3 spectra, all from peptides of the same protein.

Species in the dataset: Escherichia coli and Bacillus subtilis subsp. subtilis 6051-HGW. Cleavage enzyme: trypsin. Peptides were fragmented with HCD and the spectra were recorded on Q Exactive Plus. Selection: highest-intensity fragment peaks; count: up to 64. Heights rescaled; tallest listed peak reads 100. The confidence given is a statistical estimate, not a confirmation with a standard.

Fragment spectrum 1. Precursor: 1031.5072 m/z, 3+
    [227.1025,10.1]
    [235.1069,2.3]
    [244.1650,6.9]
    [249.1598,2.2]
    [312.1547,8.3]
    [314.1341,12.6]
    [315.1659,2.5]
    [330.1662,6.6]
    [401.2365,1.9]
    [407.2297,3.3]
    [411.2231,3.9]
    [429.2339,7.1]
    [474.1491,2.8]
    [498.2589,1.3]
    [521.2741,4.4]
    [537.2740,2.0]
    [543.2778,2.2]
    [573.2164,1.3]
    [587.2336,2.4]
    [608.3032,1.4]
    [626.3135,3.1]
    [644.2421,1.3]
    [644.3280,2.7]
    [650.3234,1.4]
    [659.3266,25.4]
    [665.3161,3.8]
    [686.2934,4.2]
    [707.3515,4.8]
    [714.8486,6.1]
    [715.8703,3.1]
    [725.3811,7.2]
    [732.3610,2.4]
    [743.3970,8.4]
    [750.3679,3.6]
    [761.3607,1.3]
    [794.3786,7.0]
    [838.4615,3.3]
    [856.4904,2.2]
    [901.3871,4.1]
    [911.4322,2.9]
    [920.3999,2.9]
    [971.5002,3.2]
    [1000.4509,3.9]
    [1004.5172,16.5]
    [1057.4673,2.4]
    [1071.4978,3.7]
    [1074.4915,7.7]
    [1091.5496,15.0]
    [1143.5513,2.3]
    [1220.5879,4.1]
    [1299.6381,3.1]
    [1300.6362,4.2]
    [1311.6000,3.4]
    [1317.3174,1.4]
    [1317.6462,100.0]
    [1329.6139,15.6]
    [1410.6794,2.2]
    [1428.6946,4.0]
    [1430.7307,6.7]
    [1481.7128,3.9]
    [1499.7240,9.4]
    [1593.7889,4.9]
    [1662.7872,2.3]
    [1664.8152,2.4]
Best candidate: ESIVSQVLDGDGEVAYIPESPLSWNYPK (almost certain, 99%)
Fragment annotation: PE internal (227.1025); AY internal (235.1069); y2+ (244.1650); b3-H2O+ (312.1547); PES internal (314.1341); VSQ internal (315.1659); b3+ (330.1662); a4+ (401.2365); y3+ (407.2297); b4-H2O+ (411.2231); b4+ (429.2339); b5-H2O+ (498.2589); y4+ (521.2741); y9-H2O++ (537.2740); b6-H2O+ (626.3135); b6+ (644.3280); y11-H2O++ (650.3234); y11++ (659.3266); y5+ (707.3515); y12++ (715.8703); b7-H2O+ (725.3811); b7+ (743.3970); PLSWNY internal (761.3607); y6+ (794.3786); b8-H2O+ (838.4615); b9+ (971.5002); y8+ (1004.5172); y9+ (1091.5496); b11+ (1143.5513); y10+ (1220.5879); y11-H2O+ (1299.6381); y11-NH3+ (1300.6362); b13-H2O+ (1311.6000); y11+ (1317.6462); b13+ (1329.6139); b14-H2O+ (1410.6794); b14+ (1428.6946); y12+ (1430.7307); b15-H2O+ (1481.7128); b15+ (1499.7240); y13+ (1593.7889); b16+ (1662.7872); y14+ (1664.8152)

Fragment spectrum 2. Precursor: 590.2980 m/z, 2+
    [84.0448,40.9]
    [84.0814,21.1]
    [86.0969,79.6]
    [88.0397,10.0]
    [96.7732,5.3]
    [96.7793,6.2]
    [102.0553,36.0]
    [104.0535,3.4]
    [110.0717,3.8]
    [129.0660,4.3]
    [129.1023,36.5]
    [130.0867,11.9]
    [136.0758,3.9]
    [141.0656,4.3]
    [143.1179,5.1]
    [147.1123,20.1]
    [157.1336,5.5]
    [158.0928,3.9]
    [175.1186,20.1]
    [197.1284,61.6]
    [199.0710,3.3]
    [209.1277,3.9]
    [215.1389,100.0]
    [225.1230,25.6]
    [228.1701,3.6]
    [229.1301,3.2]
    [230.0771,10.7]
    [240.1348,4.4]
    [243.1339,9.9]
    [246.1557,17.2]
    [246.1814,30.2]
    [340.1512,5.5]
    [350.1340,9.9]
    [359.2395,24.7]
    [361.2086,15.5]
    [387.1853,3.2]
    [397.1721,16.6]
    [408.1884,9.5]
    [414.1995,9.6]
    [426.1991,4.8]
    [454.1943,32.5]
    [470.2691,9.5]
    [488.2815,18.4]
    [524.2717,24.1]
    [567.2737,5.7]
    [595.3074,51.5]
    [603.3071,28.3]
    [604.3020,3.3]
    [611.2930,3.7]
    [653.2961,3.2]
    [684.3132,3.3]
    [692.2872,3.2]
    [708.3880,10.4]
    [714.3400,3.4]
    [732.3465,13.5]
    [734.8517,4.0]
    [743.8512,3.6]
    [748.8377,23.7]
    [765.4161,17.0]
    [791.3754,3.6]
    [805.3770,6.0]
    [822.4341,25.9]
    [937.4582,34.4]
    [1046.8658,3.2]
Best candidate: ELDGGLAYDVK (almost certain, 99%)
Fragment annotation: Imm-E-H2O (84.0448); Imm-K-NH3 (84.0814); Imm-L/I (86.0969); Imm-D (88.0397); a1+ (102.0553); y1-H2O+ (129.1023); y1-NH3+ (130.0867); Imm-Y (136.0758); y1+ (147.1123); a2+ (215.1389); b2-H2O+ (225.1230); y2-H2O+ (228.1701); DGG internal (230.0771); b2+ (243.1339); y2+ (246.1814); b3-H2O+ (340.1512); AYD internal (350.1340); y3+ (361.2086); b4-H2O+ (397.1721); b5-H2O+ (454.1943); y4+ (524.2717); b6-H2O+ (567.2737); y5+ (595.3074); y6+ (708.3880); y7+ (765.4161); y8+ (822.4341); y9+ (937.4582)
Probable second peptide in the scan: ELEKENMERPEELEDELAR (4+), giving y1+ (175.1186); y2+ (246.1557); y3+ (359.2395); y4+ (488.2815); y5+ (603.3071); y6+ (732.3465)

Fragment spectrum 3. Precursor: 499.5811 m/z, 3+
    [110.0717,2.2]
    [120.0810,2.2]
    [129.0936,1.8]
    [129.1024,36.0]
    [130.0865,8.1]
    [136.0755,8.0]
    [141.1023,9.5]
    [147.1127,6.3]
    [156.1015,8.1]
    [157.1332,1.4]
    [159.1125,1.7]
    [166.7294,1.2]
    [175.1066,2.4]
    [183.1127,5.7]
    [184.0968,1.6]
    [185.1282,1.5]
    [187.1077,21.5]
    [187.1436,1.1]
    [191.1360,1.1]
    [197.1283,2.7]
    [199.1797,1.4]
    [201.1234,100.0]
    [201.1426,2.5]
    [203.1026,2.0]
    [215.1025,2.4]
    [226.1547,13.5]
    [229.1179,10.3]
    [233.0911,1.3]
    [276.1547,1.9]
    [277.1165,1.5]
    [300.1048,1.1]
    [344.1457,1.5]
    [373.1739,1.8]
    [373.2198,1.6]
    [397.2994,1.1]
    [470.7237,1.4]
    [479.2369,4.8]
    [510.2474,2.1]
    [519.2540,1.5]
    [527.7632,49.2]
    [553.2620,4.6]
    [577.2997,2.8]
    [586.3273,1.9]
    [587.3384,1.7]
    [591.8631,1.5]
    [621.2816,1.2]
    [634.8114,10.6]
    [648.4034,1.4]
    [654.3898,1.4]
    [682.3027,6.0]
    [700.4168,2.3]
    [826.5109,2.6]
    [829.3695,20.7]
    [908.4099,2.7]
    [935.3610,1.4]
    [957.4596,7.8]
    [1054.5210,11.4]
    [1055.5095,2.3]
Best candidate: DIDVPKFEYNEK (almost certain, 99%)
Fragment annotation: Imm-F (120.0810); y1-H2O+ (129.1024); y1-NH3+ (130.0865); Imm-Y (136.0755); y1+ (147.1127); DV-CO internal (187.1077); VP internal (197.1283); a2+ (201.1234); DV internal (215.1025); PK internal (226.1547); b2+ (229.1179); y2+ (276.1547); FE internal (277.1165); b3+ (344.1457); y3-NH3+ (373.1739); PKF internal (373.2198); y7-NH3++ (470.7237); y7++ (479.2369); y8-NH3++ (519.2540); y8++ (527.7632); y4+ (553.2620); y9++ (577.2997); y10++ (634.8114); y5+ (682.3027); y6+ (829.3695); y7+ (957.4596); y8+ (1054.5210)

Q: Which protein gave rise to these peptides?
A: Oligopeptide-binding protein AppA (appA, P42061, Bacillus subtilis).

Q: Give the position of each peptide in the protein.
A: ELDGGLAYDVK (98-108), ESIVSQVLDGDGEVAYIPESPLSWNYPK (317-344), DIDVPKFEYNEK (345-356).

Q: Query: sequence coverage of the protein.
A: Covered residues: 51/543 (9%).